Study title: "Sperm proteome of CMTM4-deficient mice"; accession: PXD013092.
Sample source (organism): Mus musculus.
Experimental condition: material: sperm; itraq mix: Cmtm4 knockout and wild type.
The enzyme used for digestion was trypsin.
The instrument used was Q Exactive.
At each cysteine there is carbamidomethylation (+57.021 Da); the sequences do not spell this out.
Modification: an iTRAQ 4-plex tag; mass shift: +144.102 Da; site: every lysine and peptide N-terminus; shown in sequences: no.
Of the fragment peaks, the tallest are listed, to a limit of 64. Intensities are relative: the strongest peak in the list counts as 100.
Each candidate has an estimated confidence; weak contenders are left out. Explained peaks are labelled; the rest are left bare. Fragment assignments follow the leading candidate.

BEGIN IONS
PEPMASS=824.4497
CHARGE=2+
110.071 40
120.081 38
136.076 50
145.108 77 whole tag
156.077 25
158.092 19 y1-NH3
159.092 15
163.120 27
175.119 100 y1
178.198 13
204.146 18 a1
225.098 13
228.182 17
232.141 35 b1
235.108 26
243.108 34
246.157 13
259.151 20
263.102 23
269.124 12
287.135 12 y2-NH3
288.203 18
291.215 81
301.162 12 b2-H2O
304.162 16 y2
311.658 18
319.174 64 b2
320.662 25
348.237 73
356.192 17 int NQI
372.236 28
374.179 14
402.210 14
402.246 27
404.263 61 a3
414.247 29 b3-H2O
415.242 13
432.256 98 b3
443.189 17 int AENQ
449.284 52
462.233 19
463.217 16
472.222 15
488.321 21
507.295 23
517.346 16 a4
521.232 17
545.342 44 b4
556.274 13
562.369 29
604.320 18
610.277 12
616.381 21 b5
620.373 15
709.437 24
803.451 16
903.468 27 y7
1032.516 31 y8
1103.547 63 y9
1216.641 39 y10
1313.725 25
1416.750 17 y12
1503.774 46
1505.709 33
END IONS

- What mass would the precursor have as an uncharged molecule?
  The calculation (m/z − 1.00728) × 2 returns 1646.885 Da.

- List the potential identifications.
  1. SSLLAENQILMER [99%]